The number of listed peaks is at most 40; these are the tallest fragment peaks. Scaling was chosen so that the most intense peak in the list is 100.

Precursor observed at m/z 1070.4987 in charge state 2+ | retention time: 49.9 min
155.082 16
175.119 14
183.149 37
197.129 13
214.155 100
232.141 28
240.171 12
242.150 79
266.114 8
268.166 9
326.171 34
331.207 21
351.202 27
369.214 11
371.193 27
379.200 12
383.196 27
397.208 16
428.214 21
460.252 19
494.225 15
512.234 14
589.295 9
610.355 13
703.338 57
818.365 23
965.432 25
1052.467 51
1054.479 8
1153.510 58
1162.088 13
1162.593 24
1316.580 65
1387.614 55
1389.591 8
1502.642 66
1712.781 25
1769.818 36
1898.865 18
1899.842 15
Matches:
- [Carbamidomethyl]-LAEGPIDAYTSFDNEEVGR (confidence 65%)
Measured neutral mass: 2138.983 Da
Explained peaks: GP internal (155.082); y1+ (175.119); a2+ (214.155); y2+ (232.141); b2+ (242.150); GPI internal (268.166); PID internal (326.171); y3+ (331.207); b3+ (371.193); GPID internal (383.196); EGPI internal (397.208); b4+ (428.214); y4+ (460.252); y5+ (589.295); y6+ (703.338); y7+ (818.365); y8+ (965.432); y9+ (1052.467); y10+ (1153.510); y11+ (1316.580); y12+ (1387.614); y13+ (1502.642); y15+ (1712.781)

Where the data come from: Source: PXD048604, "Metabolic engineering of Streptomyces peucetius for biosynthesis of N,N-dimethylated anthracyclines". Taxonomy: Streptomyces peucetius subsp. caesius. Cleaved with trypsin. For these measurements the instrument was Q Exactive HF and fragmentation was done by HCD.